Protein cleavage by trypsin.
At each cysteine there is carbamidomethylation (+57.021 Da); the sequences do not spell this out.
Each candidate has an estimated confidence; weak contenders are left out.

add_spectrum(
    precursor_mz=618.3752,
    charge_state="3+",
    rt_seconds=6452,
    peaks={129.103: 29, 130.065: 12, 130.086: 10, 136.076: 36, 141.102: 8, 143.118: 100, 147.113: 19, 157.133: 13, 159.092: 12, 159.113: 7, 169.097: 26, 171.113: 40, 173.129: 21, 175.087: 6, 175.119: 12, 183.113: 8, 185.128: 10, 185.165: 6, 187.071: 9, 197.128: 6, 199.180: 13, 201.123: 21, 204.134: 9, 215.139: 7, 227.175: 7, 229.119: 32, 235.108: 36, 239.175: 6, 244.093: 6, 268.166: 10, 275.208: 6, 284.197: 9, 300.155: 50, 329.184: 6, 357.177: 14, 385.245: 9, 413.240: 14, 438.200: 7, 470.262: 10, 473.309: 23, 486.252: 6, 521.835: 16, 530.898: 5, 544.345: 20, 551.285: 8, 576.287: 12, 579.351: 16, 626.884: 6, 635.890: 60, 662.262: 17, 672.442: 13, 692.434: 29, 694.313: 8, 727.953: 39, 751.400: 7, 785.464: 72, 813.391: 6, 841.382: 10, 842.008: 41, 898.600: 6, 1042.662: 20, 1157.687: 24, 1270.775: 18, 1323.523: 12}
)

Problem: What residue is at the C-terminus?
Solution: K, that is, lysine.

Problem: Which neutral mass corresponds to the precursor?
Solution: Applying (m/z − 1.00728) × 3 yields 1852.104 Da.

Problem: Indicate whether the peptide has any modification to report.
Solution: No, none to report.

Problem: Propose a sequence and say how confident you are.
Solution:
1) GIIDAILDGSILKAPTKK: 99%

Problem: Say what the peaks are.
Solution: {"y1-H2O": 129.103, "y1-NH3": 130.086, "internal AP-CO": 141.102, "a2": 143.118, "y1": 147.113, "internal AI-CO": 157.133, "internal AP": 169.097, "b2": 171.113, "internal SI-CO": 173.129, "internal SI-H2O": 183.113, "internal AI": 185.128, "internal DA": 187.071, "internal II-CO": 199.180, "internal SI": 201.123, "internal II": 227.175, "internal ID": 229.119, "y2": 275.208, "b3": 284.197, "internal IDA": 300.155, "internal IIDA": 413.240, "b5": 470.262, "y4": 473.309, "y10(2+)": 521.835, "y5": 544.345, "y11(2+)": 579.351, "y12-H2O(2+)": 626.884, "y12(2+)": 635.890, "y6": 672.442, "y13(2+)": 692.434, "y14(2+)": 727.953, "y15(2+)": 785.464, "y16(2+)": 842.008, "y10": 1042.662, "y11": 1157.687, "y12": 1270.775}

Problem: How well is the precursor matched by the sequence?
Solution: From the calculated m/z, 618.3751, an error of +0.2 ppm follows.

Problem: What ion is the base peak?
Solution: It is a2 at m/z 143.118: the first 2 residues (GI), charge 1+, minus CO.

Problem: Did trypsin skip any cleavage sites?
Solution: 2 in total, after K13 and K17.